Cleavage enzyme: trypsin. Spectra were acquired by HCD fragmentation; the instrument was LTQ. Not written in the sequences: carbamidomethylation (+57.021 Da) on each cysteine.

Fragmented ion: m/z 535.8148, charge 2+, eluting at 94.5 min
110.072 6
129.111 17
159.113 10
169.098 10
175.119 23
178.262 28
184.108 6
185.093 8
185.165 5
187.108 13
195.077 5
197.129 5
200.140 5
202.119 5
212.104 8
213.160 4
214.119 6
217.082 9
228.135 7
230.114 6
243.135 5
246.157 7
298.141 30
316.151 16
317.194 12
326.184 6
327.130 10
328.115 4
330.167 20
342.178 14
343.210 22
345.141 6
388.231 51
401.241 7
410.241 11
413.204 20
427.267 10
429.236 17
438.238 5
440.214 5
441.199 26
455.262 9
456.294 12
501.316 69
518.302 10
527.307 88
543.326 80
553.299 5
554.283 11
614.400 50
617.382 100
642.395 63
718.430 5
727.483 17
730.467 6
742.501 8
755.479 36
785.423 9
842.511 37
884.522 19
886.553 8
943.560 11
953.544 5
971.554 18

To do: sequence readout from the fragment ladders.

Precursor m/z = 535.8148, charge = 2+, neutral mass = 1069.615 Da.

y series, read from the C-terminus, starting from water plus a proton (19.018):
y1 175.119: +156.101 = R
y2 246.157: +71.038 = A
y3 343.210: +97.053 = P
y4 456.294: +113.084 = L/I
y5 543.326: +87.032 = S
y6 642.395: +99.069 = V
y7 755.479: +113.084 = L/I
y8 884.522: +129.043 = E
y9 971.554: +87.032 = S
Last y ion to whole peptide (MH+): 99.07 = V

With a proton (1.007) as the starting point, the b ladder from the N-terminus reads:
b2 187.108: +186.101 = a gap consistent with S + V
b3 316.151: +129.043 = E
b4 429.236: +113.085 = L/I

The assignment is VSELVSLPAR, and calculation gives its mass as 1069.613 Da. These steps cannot tell L from I.

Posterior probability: 99%
Fragment matches:
175.12	y1
246.16	y2
343.21	y3
456.29	y4
543.33	y5
642.40	y6
755.48	y7
884.52	y8
971.55	y9
187.11	b2
316.15	b3
429.24	b4
326.18	y3-NH3
953.54	y9-H2O
169.10	b2-H2O
298.14	b3-H2O
159.11	a2
401.24	a4
527.31	prec-NH3²⁺
185.17	internal LV-CO
213.16	internal LV
217.08	internal SE
243.14	internal EL
330.17	internal SEL